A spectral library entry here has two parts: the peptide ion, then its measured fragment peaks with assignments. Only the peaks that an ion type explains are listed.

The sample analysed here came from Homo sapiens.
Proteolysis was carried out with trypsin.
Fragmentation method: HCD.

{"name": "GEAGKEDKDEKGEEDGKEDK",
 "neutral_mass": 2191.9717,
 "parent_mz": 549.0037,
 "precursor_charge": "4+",
 "mzs": [102.056,129.103,130.087,147.114,159.078,186.125,187.073,262.141,288.655,346.168,373.175,391.184,421.863,430.196,465.717,502.488,502.737,502.903,503.724,534.749,541.244,544.498,544.751,567.769,572.270,576.303,594.284,623.290,623.786,626.956,632.293,645.966,669.647,682.966,687.304,691.321,809.354,811.360,875.884,1006.442],
 "intensities": [0.20,0.99,0.16,0.24,0.82,0.14,0.69,0.25,0.55,0.09,0.12,0.07,0.07,0.06,0.07,0.16,0.22,0.11,0.10,0.10,0.12,0.16,0.26,0.10,0.07,0.10,0.07,0.07,0.08,0.12,0.14,0.38,1.00,0.11,0.07,0.06,0.18,0.07,0.07,0.11],
 "label": ["immonium E","y1-18","y1-17","y1","a2","int. GK","b2","y2","y5^2","y6^2","y3-18","y3","y11^3","int. GKED","b9^2","y18^4","y18^4 iso1","y13^3","y9^2","y19^4","y14^3","precursor-18^4","precursor-17^4","y10^2","b6","y5","b11^2","y11-18^2","y11-17^2","y16^3","y11^2","y17^3","y18^3","b19^3","b7","y6","b15^2","y14^2","y15^2","y9"]}
Reliability: 99%